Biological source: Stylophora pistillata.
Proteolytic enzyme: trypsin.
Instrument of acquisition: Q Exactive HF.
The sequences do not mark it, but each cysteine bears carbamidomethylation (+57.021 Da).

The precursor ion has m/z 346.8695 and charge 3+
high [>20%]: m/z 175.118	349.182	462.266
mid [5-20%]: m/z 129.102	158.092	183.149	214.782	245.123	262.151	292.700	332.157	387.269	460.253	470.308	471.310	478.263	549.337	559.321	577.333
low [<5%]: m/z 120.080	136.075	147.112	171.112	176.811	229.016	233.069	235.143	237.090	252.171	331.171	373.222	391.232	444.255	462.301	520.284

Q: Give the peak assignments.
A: 349.182 = y3 | 462.266 = y4 | 175.118 = y1 | 262.151 = y2 | 577.333 = b5 | 460.253 = b4-H2O | 158.092 = y1-NH3 | 549.337 = a5 | 478.263 = b4 | 332.157 = y3-NH3 | 245.123 = y2-NH3 | 559.321 = b5-H2O | 444.255 = y4-H2O | 331.171 = y3-H2O | 136.075 = imm Y | 391.232 = b3 | 373.222 = b3-H2O

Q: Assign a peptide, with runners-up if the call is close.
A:
#1 KVYSVLSSR (0.99)